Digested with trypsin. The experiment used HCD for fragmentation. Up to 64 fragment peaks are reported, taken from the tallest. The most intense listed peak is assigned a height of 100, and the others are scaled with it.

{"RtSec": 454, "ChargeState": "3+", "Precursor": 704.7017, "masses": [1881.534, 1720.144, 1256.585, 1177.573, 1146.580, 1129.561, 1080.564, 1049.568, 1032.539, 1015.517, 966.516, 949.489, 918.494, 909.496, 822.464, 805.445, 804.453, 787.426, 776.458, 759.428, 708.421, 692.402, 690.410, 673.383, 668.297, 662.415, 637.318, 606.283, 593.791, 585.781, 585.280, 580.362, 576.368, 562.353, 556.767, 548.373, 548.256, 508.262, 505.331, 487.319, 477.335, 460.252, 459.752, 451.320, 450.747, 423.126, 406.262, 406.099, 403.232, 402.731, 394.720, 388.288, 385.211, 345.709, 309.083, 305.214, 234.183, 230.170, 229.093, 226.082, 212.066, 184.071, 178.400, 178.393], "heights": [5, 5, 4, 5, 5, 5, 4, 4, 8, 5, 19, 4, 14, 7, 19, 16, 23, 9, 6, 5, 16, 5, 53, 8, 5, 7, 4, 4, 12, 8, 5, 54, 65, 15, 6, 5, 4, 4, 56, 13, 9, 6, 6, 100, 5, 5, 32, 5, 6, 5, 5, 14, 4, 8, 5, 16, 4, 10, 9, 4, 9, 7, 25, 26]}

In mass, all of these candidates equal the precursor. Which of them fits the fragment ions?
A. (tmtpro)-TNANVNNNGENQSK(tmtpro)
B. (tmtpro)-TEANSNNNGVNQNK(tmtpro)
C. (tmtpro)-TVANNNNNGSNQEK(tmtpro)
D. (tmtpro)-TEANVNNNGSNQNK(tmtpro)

C: (tmtpro)-TVANNNNNGSNQEK(tmtpro). The b and y ions that match come to 9 for A, 2 for B, 15 for C and 2 for D.

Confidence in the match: 99%
Annotation: 229.093 (internal NN), 305.214 (tag ion), 345.709 (y3-H2O²⁺), 402.731 (y4-H2O²⁺), 406.262 (b1), 451.320 (y1), 477.335 (a2), 487.319 (b2-H2O), 505.331 (b2), 548.373 (a3), 562.353 (y2-H2O), 576.368 (b3), 580.362 (y2), 662.415 (a4), 673.383 (b4-NH3), 690.410 (b4), 708.421 (y3), 776.458 (a5), 787.426 (b5-NH3), 804.453 (b5), 805.445 (y4-NH3), 822.464 (y4), 909.496 (y5), 918.494 (b6), 949.489 (y6-NH3), 966.516 (y6), 1015.517 (b7-NH3), 1032.539 (b7), 1080.564 (y7), 1129.561 (b8-NH3), 1146.580 (b8), 1177.573 (y8-NH3)